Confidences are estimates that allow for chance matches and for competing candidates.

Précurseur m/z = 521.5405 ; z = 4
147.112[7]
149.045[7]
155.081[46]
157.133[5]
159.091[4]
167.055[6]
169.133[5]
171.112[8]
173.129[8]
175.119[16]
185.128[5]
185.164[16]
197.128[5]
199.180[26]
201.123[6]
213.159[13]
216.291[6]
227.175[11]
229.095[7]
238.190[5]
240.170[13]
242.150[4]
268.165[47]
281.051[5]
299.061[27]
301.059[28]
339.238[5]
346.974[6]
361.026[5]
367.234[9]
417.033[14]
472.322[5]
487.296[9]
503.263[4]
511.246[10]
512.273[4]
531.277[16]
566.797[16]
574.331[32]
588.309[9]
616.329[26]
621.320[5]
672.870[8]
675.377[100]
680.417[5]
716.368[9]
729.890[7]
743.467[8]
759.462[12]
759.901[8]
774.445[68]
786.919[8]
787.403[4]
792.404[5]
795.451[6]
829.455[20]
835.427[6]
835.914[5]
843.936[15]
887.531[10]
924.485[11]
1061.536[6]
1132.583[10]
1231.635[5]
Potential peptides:
* ILAVNNNIVAHEDHAVVVR, very strong
Modified residues: none
Monoisotopic mass: 2082.1334 Da
Precursor mass error: -0.3 ppm
From protein: Na(+)/H(+) exchange regulatory cofactor NHE-RF4 (Nherf4, Q99MJ6)
Position in protein: 95-113
Protein's organism: Mus musculus
Precursor neutral mass: 2082.133 Da
Residues the ladder does not order: A3-V4, H14-A15
Explained peaks:
y1	175.119
a2	199.180
b2	227.175
y4	472.322
y9++	531.277
y10++	566.797
y11++	616.329
y12++	672.870
y6	680.417
y13++	729.890
y14++	786.919
y7	795.451
y15-NH3++	835.427
y15++	843.936
y8	924.485
y9	1061.536
y10	1132.583
y11	1231.635

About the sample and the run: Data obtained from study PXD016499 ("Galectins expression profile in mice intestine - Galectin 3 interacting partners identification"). In terms of species, the sample is from Mus musculus. Sample details: strain: C57BL/6; material: jejunum enterocytes. Peptides were produced with trypsin as the protease. Fragmented using HCD.